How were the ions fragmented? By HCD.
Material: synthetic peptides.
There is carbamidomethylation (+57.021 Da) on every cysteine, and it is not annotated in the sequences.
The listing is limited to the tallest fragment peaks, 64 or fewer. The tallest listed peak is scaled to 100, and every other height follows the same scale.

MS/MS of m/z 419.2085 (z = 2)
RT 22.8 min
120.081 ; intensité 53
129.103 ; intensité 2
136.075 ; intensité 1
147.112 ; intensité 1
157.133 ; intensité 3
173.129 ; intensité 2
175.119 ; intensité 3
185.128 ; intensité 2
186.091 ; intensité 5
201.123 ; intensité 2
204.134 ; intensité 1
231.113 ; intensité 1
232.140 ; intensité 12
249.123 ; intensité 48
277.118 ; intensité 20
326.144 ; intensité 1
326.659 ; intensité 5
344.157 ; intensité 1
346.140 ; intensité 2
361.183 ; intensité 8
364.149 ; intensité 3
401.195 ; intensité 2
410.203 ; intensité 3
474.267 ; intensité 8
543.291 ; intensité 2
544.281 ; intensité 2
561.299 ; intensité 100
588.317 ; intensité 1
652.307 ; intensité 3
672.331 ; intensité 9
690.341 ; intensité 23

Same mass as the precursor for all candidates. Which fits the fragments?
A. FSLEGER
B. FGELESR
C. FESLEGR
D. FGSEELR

C, sequence FESLEGR. b and y ion matches: 3 for A, 2 for B, 8 for C and 2 for D.

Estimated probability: 0.99
Annotation:
ion	m/z
y1	175.119
y2	232.140
y3	361.183
y4	474.267
y5	561.299
y6	690.341
b2	277.118
b3	364.149
y3-NH3	344.157
y5-H2O	543.291
y6-H2O	672.331
b3-H2O	346.140
a2	249.123
parent-H2O++	410.203
int(SL-CO)	173.129
int(SL)	201.123
immonium F	120.081